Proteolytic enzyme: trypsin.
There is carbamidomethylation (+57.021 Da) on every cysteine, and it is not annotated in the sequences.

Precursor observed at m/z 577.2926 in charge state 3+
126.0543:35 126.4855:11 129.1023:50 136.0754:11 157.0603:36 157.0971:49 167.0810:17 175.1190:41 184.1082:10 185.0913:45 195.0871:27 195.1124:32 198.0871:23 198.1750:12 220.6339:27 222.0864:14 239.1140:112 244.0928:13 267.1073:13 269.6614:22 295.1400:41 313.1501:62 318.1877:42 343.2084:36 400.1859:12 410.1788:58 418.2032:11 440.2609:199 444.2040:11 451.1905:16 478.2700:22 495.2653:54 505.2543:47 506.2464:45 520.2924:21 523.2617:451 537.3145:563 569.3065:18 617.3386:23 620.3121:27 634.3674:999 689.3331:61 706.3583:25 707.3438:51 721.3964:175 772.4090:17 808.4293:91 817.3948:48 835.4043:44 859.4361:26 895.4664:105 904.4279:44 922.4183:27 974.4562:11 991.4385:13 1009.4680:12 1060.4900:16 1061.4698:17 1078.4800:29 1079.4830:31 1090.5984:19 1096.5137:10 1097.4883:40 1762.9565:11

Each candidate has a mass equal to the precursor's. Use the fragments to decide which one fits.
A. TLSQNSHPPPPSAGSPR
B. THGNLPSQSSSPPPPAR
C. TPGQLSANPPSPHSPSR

Selected: B, THGNLPSQSSSPPPPAR.

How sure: 99%
Interpreted peaks:
175.1190,y1
343.2084,y3
440.2609,y4
220.6339,y4^2
537.3145,y5
634.3674,y6
721.3964,y7
808.4293,y8
895.4664,y9
239.1140,b2
410.1788,b4
523.2617,b5
620.3121,b6
707.3438,b7
835.4043,b8
418.2032,b8^2
1009.4680,b10
520.2924,y5-NH3
617.3386,y6-NH3
505.2543,b5-H2O
689.3331,b7-H2O
817.3948,b8-H2O
904.4279,b9-H2O
1078.4800,b11-H2O
1079.4830,b11-NH3
495.2653,a5
157.0971,internal PS-CO
167.0810,internal PS-H2O
185.0913,internal PS
195.0871,internal HG
195.1124,internal PP
295.1400,internal PSQ-H2O
313.1501,internal PSQ